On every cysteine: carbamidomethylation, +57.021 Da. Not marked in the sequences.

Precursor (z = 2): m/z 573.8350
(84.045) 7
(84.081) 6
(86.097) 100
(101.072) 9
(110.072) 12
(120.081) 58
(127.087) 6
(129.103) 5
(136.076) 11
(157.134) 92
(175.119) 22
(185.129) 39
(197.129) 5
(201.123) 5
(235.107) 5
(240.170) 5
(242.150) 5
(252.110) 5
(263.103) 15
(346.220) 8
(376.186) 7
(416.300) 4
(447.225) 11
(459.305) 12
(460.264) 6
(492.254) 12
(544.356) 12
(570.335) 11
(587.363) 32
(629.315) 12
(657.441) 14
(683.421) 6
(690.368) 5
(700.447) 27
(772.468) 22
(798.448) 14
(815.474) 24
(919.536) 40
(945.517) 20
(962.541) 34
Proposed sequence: unidentified
Observed mass: 1145.655 Da

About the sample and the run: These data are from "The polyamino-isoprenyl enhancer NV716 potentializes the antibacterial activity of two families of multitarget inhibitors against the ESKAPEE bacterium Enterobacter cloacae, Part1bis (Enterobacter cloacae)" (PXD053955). Biological source: Enterobacter cloacae. Cleavage enzyme: trypsin. Analysis was carried out on Q Exactive Plus. Fragment peaks have been charge-reduced to 1+ wherever their charge could be determined.